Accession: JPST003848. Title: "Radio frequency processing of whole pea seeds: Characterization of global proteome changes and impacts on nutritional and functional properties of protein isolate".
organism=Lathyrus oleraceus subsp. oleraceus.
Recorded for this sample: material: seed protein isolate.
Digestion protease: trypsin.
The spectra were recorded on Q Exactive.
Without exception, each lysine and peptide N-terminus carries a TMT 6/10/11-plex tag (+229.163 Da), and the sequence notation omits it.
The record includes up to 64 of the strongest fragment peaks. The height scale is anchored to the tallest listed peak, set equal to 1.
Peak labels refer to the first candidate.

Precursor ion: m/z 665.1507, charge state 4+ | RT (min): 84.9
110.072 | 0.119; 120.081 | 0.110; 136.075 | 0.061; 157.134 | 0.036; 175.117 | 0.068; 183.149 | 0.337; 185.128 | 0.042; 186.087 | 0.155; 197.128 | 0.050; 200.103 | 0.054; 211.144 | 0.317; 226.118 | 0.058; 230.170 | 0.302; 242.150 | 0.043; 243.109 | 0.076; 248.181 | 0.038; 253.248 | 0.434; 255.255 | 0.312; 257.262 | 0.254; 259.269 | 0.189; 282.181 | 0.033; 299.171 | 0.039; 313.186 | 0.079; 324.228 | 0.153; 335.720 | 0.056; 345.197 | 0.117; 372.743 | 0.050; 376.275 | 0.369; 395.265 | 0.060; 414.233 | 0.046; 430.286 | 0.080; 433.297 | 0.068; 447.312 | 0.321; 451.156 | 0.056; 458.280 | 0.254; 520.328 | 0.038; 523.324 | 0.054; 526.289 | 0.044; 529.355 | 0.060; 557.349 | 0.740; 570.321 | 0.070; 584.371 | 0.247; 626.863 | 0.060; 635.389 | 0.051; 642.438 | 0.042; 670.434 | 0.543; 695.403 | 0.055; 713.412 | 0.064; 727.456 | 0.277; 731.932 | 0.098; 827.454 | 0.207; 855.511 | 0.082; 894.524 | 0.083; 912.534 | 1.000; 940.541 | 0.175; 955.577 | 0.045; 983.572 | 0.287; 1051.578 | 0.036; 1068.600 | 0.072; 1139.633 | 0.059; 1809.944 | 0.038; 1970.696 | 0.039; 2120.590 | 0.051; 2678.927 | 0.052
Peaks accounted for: y1 +K 376.28, y2 +A 447.31, y3 +H 584.37, y4 +E 713.41, y5 +N 827.45, y5++ 414.23, y6 +L 940.54, y7 +Q 1068.60, y8 +A 1139.63, y8++ 570.32, y9++ +L 626.86, y11++ +PL 731.93, b1 +D 345.20, b2 +L 458.28, b3 +V 557.35, b4 +L 670.43, b5 +G 727.46, b6 +Q 855.51, b7 +G 912.53, b8 +A 983.57, y4-H2O 695.40, y7-NH3 1051.58, y7-NH3++ 526.29, b7-H2O 894.52, a2 430.29, a3 529.36, a4 642.44, a8 955.58, AL-CO internal 157.13, PL-CO internal 183.15, AL internal 185.13, GQ internal 186.09, VP internal 197.13, AQ internal 200.10, PL internal 211.14, QL internal 242.15, GQG internal 243.11, LGQ internal 299.17, LAQ internal 313.19, PLL internal 324.23, PLLA internal 395.27, PLLAQ internal 523.32, immonium H 110.07, intact tag 230.17
First choice: DLVLGQGALVPLLAQLNEHAK
ID confidence: 99%
PTMs: only the fixed ones
Elemental formula: C115[13C]8H207N29[15N]2O33
Calculated mass: 2656.5682 Da
Precursor error: +2.1 ppm
Explained intensity: 78%
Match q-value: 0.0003
Protein: Importin subunit alpha (KIW84_064111, A0A9D5A8N7)
Residues the ladder does not order: L9-V10, P11-L12